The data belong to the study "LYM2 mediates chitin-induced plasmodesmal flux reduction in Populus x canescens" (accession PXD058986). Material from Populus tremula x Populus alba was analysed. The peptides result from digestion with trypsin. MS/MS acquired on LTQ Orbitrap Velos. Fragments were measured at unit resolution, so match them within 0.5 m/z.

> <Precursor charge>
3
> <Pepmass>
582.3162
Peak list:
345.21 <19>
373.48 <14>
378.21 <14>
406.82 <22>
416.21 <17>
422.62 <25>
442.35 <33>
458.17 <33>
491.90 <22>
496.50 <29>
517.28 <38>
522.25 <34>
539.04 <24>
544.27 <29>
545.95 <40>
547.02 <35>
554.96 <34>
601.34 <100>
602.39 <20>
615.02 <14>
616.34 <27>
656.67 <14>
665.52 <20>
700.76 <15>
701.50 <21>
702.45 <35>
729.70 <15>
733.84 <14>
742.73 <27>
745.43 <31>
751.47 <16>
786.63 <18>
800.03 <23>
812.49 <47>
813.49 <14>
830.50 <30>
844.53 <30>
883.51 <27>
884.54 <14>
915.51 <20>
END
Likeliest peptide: KDPGTVFVAGATGQAGIR
Match confidence: firm
Mods: none
Calculated mass: 1743.9268 Da
Precursor neutral mass: 1743.927 Da
Order taken from the database: K1-D2, P3-F7, G10-A11, I17-R18
Ion assignments: y3 at 345.21, b7 2+ at 373.48, y4 at 416.21, b9 2+ at 458.17, b11 2+ at 522.25, y5 at 544.27, y6 at 601.34, y6 iso1 at 602.39, y13-H2O 2+ at 615.02, b14 2+ or y14-H2O 2+ at 665.52, b15 2+ at 700.76, y7 at 702.45, b16 2+ at 729.70, b7 at 745.43, y16 2+ at 751.47, y9 at 830.50, b8 at 844.53, y10-H2O at 883.51, y10-H2O iso1 at 884.54, b9 at 915.51